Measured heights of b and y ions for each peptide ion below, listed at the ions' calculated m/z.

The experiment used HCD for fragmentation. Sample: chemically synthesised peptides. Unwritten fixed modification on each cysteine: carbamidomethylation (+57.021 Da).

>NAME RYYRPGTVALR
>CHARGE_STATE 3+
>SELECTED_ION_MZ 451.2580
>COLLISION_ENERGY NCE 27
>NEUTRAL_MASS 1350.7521
idx,m/z (Th),RelativeIntensity [%],annotation
1,175.119,54,y1
2,229.658,3,y4^2
3,288.203,4,y2
4,320.172,70,b2
5,357.219,15,y7^2
6,359.240,23,y3
7,397.209,2,b6^2
8,435.269,3,y8^2
9,447.733,7,b7^2
10,458.309,28,y4
11,483.235,12,b3
12,497.267,12,b8^2
13,516.801,17,y9^2
14,532.785,72,b9^2
15,559.356,13,y5
16,589.327,100,b10^2
17,598.333,81,y10^2
18,616.378,15,y6
19,639.336,4,b4
20,713.430,54,y7

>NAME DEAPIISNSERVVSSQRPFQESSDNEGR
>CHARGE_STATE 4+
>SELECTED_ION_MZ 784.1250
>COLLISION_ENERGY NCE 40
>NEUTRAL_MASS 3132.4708
idx,m/z (Th),RelativeIntensity [%],annotation
1,175.119,30,y1
2,181.095,3,y3^2
3,232.140,40,y2
4,245.077,100,b2
5,316.114,12,b3
6,361.183,3,y3
7,413.167,5,b4
8,475.226,40,y4
9,590.253,3,y5
10,633.273,5,y11^2
11,677.285,5,y6
12,693.339,7,y18^3
13,711.324,5,y12^2
14,736.353,3,y19^3
15,764.317,13,y7
16,765.363,6,y20^3
17,803.378,7,y21^3
18,818.869,4,y14^2
19,832.388,34,y22^3
20,862.385,9,y15^2
21,870.083,55,y23^3
22,893.360,5,y8
23,907.778,26,y24^3
24,911.919,6,y16^2
25,940.129,51,y25^3
26,961.454,10,y17^2
27,963.808,8,y26^3
28,1021.418,4,y9
29,1168.487,4,y10
30,1265.539,17,y11

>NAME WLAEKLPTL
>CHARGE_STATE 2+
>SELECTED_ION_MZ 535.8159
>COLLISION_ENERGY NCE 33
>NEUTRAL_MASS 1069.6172
idx,m/z (Th),RelativeIntensity [%],annotation
1,132.102,22,y1
2,233.150,14,y2
3,300.171,34,b2
4,330.202,100,y3
5,443.286,46,y4
6,470.269,4,b8^2
7,571.381,18,y5
8,628.345,4,b5
9,700.424,15,y6
10,741.429,12,b6
11,771.461,70,y7
12,884.545,23,y8

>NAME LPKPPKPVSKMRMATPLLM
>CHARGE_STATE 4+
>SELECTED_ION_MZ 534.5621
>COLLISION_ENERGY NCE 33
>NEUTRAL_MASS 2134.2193
idx,m/z (Th),RelativeIntensity [%],annotation
1,150.058,100,y1
2,211.144,21,b2
3,263.142,29,y2
4,331.223,1,b6^2
5,339.239,15,b3
6,379.750,2,b7^2
7,429.284,3,b8^2
8,534.968,5,y14^3
9,554.990,44,b15^3
10,587.341,81,b16^3
11,625.035,33,b17^3
12,662.730,4,b18^3
13,689.374,10,y12^2
14,781.457,3,b14^2
15,831.981,42,b15^2
16,880.507,8,b16^2
17,937.049,75,b17^2

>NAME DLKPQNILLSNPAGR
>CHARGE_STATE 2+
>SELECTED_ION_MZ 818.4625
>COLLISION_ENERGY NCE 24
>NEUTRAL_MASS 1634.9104
idx,m/z (Th),RelativeIntensity [%],annotation
1,175.119,2,y1
2,229.118,2,b2
3,232.140,2,y2
4,303.178,1,y3
5,357.213,10,b3
6,400.230,8,y4
7,454.266,1,b4
8,514.273,5,y5
9,582.325,2,b5
10,601.305,12,y6
11,640.359,45,y12^2
12,696.367,2,b6
13,704.407,39,y13^2
14,714.389,11,y7
15,760.949,51,y14^2
16,809.452,14,b7
17,827.473,22,y8
18,922.536,3,b8
19,940.557,5,y9
20,1035.620,4,b9
21,1054.600,7,y10
22,1122.652,2,b10
23,1182.659,3,y11
24,1236.695,4,b11
25,1279.712,100,y12
26,1461.806,1,b14

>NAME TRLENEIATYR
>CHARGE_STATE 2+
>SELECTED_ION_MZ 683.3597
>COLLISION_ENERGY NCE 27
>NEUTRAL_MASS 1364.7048
idx,m/z (Th),RelativeIntensity [%],annotation
1,175.119,100,y1
2,258.156,28,b2
3,439.230,14,y3
4,500.283,51,b4
5,510.267,28,y4
6,623.351,74,y5
7,632.836,16,y10^2
8,743.368,72,b6
9,752.394,12,y6
10,856.452,32,b7
11,866.437,89,y7
12,927.489,56,b8
13,995.479,24,y8
14,1028.537,44,b9
15,1108.563,86,y9
16,1191.600,61,b10

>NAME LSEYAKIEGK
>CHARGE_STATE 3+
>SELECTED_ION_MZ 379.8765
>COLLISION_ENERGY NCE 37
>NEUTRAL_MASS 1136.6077
idx,m/z (Th),RelativeIntensity [%],annotation
1,147.113,31,y1
2,201.123,18,b2
3,204.134,100,y2
4,287.682,4,y5^2
5,323.200,3,y6^2
6,333.177,59,y3
7,404.732,8,y7^2
8,446.261,70,y4
9,574.356,48,y5
10,645.393,58,y6
11,692.361,4,b6
12,808.456,26,y7

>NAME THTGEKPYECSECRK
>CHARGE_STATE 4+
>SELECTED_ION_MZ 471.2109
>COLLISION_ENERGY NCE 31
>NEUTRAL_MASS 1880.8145
idx,m/z (Th),RelativeIntensity [%],annotation
1,147.113,2,y1
2,232.126,8,y3^2
3,239.114,59,b2
4,296.647,1,y4^2
5,303.214,2,y2
6,327.664,1,b6^2
7,340.162,12,b3
8,340.163,12,y5^2
9,376.190,2,b7^2
10,397.183,4,b4
11,410.174,52,y9^3
12,420.179,9,y6^2
13,452.873,3,y10^3
14,457.722,3,b8^2
15,463.245,15,y3
16,484.700,12,y7^2
17,514.894,11,y12^3
18,522.243,3,b9^2
19,526.226,15,b5
20,548.577,57,y13^3
21,566.232,35,y8^2
22,579.244,5,b14^3
23,592.287,10,y4
24,594.263,8,y14^3
25,602.259,2,b10^2
26,614.758,100,y9^2
27,645.775,1,b11^2
28,654.321,6,b6
29,678.805,6,y10^2
30,679.319,18,y5
31,743.327,2,y11^2
32,771.837,7,y12^2
33,839.350,10,y6
34,968.392,9,y7
35,1131.456,4,y8
36,1228.509,2,y9

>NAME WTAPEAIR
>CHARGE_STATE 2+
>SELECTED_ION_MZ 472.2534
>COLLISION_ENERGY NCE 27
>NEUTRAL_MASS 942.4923
idx,m/z (Th),RelativeIntensity [%],annotation
1,175.119,9,y1
2,288.134,25,b2
3,288.203,5,y2
4,293.171,56,y5^2
5,328.690,11,y6^2
6,359.171,2,b3
7,359.240,13,y3
8,456.224,1,b4
9,488.283,7,y4
10,585.336,100,y5
11,656.373,99,y6
12,757.420,47,y7

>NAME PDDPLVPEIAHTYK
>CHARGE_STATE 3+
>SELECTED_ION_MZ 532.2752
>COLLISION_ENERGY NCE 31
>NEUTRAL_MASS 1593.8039
idx,m/z (Th),RelativeIntensity [%],annotation
1,147.113,13,y1
2,213.087,10,b2
3,274.645,1,y4^2
4,310.176,3,y2
5,328.114,37,b3
6,366.706,3,y6^2
7,411.224,6,y3
8,425.167,15,b4
9,431.227,2,y7^2
10,479.753,100,y8^2
11,538.251,71,b5
12,548.283,11,y4
13,619.320,18,y5
14,634.356,5,y11^2
15,637.319,24,b6
16,732.404,18,y6
17,749.383,3,y13^2
18,861.446,12,y7
19,863.415,4,b8
20,958.499,52,y8
21,1057.568,3,y9

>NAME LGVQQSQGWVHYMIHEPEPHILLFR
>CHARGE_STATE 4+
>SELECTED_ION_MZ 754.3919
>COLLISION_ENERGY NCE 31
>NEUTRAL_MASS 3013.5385
idx,m/z (Th),RelativeIntensity [%],annotation
1,171.113,32,b2
2,175.119,22,y1
3,270.181,29,b3
4,322.187,5,y2
5,398.240,21,b4
6,399.753,13,y6^2
7,435.271,12,y3
8,448.279,100,y7^2
9,526.298,13,b5
10,548.355,32,y4
11,561.327,66,y9^2
12,610.812,6,b11^2
13,613.330,4,b6
14,625.848,6,y10^2
15,644.670,24,y15^3
16,661.440,30,y5
17,677.693,6,y16^3
18,694.378,24,y11^2
19,707.339,5,b18^3
20,750.920,10,y12^2
21,758.726,30,y18^3
22,785.376,5,b20^3
23,801.412,17,y19^3
24,814.406,8,b14^2
25,816.440,18,y13^2
26,830.423,96,y20^3
27,873.109,34,y21^3
28,895.551,55,y7
29,897.972,30,y14^2
30,898.460,35,b23^3
31,915.795,23,y22^3
32,947.457,16,b16^2
33,947.483,16,b24^3
34,966.501,30,y15^2
35,967.825,9,y24^3
36,1016.035,14,y16^2
37,1060.505,12,b18^2
38,1121.647,94,y9
39,1137.586,22,y18^2
40,1245.131,9,y20^2
41,1250.689,17,y10
42,1387.748,9,y11